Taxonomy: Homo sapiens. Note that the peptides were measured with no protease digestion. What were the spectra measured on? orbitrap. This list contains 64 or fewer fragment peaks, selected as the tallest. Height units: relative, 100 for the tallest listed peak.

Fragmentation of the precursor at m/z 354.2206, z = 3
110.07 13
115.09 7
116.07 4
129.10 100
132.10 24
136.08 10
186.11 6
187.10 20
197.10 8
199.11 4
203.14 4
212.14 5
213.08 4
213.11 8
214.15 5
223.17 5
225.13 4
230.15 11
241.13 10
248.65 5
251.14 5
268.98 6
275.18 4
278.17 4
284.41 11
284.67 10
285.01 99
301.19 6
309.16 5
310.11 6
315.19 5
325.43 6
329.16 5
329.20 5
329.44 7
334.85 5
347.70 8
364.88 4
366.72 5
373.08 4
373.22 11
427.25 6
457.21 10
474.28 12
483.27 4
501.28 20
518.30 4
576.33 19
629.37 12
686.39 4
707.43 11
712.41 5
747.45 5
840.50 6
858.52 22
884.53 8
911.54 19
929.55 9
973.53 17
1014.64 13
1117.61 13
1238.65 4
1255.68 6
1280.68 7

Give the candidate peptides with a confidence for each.
TRKDKTKAL
Confidence: almost certain
Lower-ranked matches: none

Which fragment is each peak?
132.10 is y1; 203.14 is y2; 241.13 is b2-NH3; 251.14 is b4 2+; 301.19 is int. TKA; 315.19 is b5 2+; 329.20 is y6-H2O 2+; 483.27 is b4-H2O; 501.28 is b4; 629.37 is b5; 712.41 is b6-H2O; 840.50 is b7-H2O; 858.52 is b7; 911.54 is b8-H2O; 929.55 is b8

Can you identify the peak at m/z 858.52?
The signal at m/z 858.52 is annotated b7: the first 7 residues (TRKDKTK), charge 1+.

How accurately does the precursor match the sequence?
The computed m/z is 354.2206; the error is therefore -0.1 ppm.

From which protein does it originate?
Superkiller complex protein 3 (SKIC3, Q6PGP7), residues 471 to 479.